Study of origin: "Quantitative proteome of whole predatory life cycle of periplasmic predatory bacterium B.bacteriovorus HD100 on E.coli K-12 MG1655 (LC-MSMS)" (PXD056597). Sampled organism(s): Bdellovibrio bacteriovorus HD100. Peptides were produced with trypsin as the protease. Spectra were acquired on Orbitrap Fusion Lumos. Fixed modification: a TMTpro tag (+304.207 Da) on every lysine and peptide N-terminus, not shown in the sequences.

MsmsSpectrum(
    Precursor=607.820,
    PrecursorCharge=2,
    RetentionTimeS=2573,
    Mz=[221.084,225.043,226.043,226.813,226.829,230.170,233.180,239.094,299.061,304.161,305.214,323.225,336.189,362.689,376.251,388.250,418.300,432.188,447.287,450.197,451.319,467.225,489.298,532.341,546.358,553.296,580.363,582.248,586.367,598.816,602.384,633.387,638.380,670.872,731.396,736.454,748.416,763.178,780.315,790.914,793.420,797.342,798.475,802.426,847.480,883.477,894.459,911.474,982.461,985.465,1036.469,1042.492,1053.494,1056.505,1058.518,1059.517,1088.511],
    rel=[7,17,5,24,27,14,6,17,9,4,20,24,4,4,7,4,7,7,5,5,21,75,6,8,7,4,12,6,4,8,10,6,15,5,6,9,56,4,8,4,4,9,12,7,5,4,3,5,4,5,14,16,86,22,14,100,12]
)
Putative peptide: LNTDYER (prob. 95%)
Modified residues: only the fixed ones
Chemical formula: C46[13C]7H84N12[15N]2O18
Theoretical neutral mass: 1213.6264 Da
Intensity explained: 27%
Protein: Pyruvate, phosphate dikinase (ppdK, Q6MNT6)
Position in protein: 668-674
Species: Bdellovibrio bacteriovorus
Assignments: 304.161 y2 | 305.214 cleaved tag | 418.300 b1 | 450.197 y3-NH3 | 467.225 y3 | 532.341 b2 | 582.248 y4 | 598.816 precursor-H2O^2 | 633.387 b3 | 748.416 b4 | 780.315 y6-NH3 | 797.342 y6 | 894.459 b5-NH3 | 911.474 b5